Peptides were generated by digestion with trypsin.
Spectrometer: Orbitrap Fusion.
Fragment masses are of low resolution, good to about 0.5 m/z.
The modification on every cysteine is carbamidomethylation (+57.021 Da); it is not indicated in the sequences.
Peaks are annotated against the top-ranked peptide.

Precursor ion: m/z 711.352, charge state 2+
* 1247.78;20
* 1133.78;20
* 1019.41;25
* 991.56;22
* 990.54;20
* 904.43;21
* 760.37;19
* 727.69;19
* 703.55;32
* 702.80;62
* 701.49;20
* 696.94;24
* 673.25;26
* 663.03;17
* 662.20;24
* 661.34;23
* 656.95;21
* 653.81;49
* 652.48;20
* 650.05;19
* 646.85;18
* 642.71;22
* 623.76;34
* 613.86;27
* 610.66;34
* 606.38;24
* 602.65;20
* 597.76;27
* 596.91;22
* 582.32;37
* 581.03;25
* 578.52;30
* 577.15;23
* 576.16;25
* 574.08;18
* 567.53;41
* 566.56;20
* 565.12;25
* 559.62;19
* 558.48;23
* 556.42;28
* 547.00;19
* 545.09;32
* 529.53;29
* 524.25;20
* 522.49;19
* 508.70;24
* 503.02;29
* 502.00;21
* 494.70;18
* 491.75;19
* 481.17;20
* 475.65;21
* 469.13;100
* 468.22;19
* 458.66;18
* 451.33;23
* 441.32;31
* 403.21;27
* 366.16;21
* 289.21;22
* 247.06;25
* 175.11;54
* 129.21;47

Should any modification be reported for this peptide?
Nope.

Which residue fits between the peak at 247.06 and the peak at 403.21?
The step is 156.15; arginine (R) has residue mass 156.10 and matches it.

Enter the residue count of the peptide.
Its length is 11 residues.

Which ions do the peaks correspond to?
y1	175.11
y5	662.20
y7	904.43
y8	1019.41
b2	247.06
b3	403.21
b6	760.37
b8	990.54
parent-H2O^2	702.80

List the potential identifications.
VFRDNQVMQER [98%]

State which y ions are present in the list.
y1, y5, y7 and y8.